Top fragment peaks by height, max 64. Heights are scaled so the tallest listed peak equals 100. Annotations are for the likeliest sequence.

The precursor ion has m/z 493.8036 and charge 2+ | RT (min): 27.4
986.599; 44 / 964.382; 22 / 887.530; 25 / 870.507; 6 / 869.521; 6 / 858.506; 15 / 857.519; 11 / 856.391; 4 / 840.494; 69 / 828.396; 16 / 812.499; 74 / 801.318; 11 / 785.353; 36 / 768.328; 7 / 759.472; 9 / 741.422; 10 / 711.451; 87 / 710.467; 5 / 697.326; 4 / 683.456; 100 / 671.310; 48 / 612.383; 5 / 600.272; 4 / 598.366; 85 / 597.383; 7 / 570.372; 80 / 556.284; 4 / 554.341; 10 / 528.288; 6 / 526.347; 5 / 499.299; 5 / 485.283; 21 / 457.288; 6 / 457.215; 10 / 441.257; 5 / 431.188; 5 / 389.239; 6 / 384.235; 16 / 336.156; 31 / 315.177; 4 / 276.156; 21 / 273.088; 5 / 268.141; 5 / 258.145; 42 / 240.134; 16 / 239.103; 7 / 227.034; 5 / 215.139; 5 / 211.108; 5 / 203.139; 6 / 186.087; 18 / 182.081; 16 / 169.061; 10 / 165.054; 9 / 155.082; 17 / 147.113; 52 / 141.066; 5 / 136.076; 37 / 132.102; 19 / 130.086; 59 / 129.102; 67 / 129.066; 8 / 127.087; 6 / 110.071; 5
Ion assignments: {"y1": 147.113, "y2": 276.156, "y3": 389.239, "y6": 759.472, "y7": 887.530, "b3": 384.235, "b4": 485.283, "b5": 598.366, "b6": 711.451, "b7": 840.494, "y1-H2O": 129.102, "y1-NH3": 130.086, "y2-H2O": 258.145, "y7-H2O": 869.521, "y7-NH3": 870.507, "b2-NH3": 211.108, "a4": 457.288, "a5": 570.372, "a6": 683.456, "a7": 812.499, "precursor": 986.599, "internal-QRTL": 499.299}
Call: VQRTLLEK (confident)
Mods: none; Elemental formula: C43H79N13O13; Precursor mass error: +0.6 ppm; Share of listed intensity explained: 65%; Bonds covered: 7 of 7; From protein: CD99 antigen (CD99, P14209); Protein's organism: Homo sapiens; Measured neutral mass: 985.593 Da; Residues the ladder does not order: none
Further peaks fit a co-eluting peptide: GQRDVDNAL, 2+, precursor 494.25. Ions: y1 132.102, b2 186.087, y2 203.139, b4 457.215, b5 556.284, b6 671.310, b7 785.353, b8 856.391

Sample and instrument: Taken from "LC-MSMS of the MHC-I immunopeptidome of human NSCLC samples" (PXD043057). The sample analysed here came from Homo sapiens. No protease digestion was performed before the peptides were measured. The instrument used was orbitrap.